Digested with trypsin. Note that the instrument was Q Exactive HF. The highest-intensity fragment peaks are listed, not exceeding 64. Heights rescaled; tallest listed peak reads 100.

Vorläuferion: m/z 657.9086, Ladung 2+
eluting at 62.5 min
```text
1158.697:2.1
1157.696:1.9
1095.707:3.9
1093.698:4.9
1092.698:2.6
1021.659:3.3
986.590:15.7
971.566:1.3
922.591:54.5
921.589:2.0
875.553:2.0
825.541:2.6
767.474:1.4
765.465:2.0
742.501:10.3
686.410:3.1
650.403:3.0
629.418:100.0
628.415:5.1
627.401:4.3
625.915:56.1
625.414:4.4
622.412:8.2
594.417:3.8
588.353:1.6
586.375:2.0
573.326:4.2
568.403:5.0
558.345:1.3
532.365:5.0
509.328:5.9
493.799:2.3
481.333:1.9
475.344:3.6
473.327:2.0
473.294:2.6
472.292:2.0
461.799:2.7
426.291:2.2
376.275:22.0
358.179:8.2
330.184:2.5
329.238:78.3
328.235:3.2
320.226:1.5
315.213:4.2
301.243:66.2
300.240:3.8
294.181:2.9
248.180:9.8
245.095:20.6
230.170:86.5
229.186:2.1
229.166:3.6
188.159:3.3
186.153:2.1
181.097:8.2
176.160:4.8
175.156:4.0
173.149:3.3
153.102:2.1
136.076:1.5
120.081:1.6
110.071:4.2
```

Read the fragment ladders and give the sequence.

A neutral mass of 1313.803 Da follows from the precursor at m/z 657.9086 with charge 2+.

y series | from C-terminus | start H2O + H+ (19.018):
y1 376.275: +357.257 = K(+229.16)
y2 475.344: +99.069 = V
y3 532.365: +57.021 = G
y4 629.418: +97.053 = P
y5 742.501: +113.083 = L/I
y7 986.590: +244.089 = a mass that would fit D + E, or M(+15.99) + P
Final y -> MH+: 328.22 = V with the terminal +229.16

b series (read from the N-terminus; start 1.007, a proton):
b1 329.238: +328.231 = V with the terminal +229.16
b2 426.291: +97.053 = P
b3 573.326: +147.035 = M(+15.99)
b4 686.410: +113.084 = L/I

The assignment is [+229.1629]-VPM[+15.9949]IPGVK[+229.1629], and calculation gives its mass as 1313.815 Da. Note that the steps do not separate L from I.

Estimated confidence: 0.99
Peaks accounted for: 230.170 tag ion, 245.095 int PM[+15.9949], 301.243 a1, 315.213 y4++, 329.238 b1, 358.179 int PM[+15.9949]I, 376.275 y1, 426.291 b2, 461.799 y7-CH4SO++, 475.344 y2, 493.799 y7++, 509.328 b3-CH4SO, 532.365 y3, 573.326 b3, 622.412 b4-CH4SO, 625.915 p-CH4SO++, 629.418 y4, 686.410 b4, 742.501 y5, 825.541 y6-CH4SO, 875.553 b7-CH4SO, 922.591 y7-CH4SO, 986.590 y7